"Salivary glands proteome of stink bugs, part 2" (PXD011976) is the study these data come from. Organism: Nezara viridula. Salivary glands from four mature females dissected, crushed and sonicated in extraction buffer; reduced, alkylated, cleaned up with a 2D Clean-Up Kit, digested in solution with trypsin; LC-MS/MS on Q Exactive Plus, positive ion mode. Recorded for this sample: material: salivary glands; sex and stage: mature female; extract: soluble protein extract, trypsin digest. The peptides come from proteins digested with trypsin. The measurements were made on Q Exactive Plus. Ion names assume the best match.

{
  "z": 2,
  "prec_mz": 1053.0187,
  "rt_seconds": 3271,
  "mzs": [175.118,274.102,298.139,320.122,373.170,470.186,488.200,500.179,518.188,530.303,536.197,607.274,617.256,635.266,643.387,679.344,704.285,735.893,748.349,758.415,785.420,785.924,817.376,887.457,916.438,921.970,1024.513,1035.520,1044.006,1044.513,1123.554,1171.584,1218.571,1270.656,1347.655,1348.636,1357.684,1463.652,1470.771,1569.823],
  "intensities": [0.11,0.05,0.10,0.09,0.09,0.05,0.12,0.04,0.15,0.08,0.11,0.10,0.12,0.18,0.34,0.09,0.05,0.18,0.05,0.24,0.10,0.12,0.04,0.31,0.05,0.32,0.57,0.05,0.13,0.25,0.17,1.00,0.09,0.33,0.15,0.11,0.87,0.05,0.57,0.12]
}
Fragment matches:
  175.118 y1+
  530.303 y4+
  643.387 y5+
  758.415 y6+
  887.457 y7+
  1024.513 y8+
  1171.584 y9+
  1270.656 y10+
  1357.684 y11+
  679.344 y11++
  1470.771 y12+
  735.893 y12++
  1569.823 y13+
  785.420 y13++
  921.970 y16++
  320.122 b3+
  536.197 b5+
  635.266 b6+
  748.349 b7+
  1218.571 b11+
  518.188 b5-H2O+
  617.256 b6-H2O+
  817.376 b8-H2O+
  916.438 b9-H2O+
  607.274 a6+
  1044.006 precursor-H2O++
  274.102 internal GSE
  373.170 internal GSEV
  785.924 y13++ isotope
  1044.513 precursor-H2O++ isotope
Candidate sequences:
1. FDGSEVLSVFHEDLNQLR (prob. 0.99)
PTMs: none | Formula: C93H141N25O31 | Theoretical neutral mass: 2104.0225 Da | Error: +0.1 ppm | Matched intensity: 89% | Cleavages seen: 13 of 17 | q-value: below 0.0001 | Species: Nezara viridula | Order not shown by the fragments: F1-D2, S4-E5, N15-L17